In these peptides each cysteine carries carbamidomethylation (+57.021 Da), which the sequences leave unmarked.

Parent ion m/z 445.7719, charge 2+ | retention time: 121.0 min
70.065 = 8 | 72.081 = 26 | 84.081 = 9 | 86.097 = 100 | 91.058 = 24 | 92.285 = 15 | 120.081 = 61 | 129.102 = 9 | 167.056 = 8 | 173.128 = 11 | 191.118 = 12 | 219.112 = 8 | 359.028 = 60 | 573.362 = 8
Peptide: AFVALLEK, probability 90%
Mods: none; Molecular formula: C43H71N9O11; Calculated monoisotopic mass: 889.5273 Da; Mass error: +2.2 ppm; Matched intensity: 65%; Bond coverage: 2 of 7; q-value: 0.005; Source protein: Phosphoserine transaminase (THAPSDRAFT_3018, B8BW06); Location: 381-388; Observed mass: 889.529 Da; Residues the ladder does not order: A1-F2, A4-K8
Peak annotations:
72.081,V immonium
84.081,K-NH3 immonium
86.097,L/I immonium
120.081,F immonium
129.102,y1-H2O
191.118,a2
219.112,b2
573.362,y5

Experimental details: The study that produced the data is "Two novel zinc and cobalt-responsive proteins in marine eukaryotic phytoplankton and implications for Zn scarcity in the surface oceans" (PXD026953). The enzyme used for digestion was trypsin. Measurements were performed with Q Exactive as the instrument.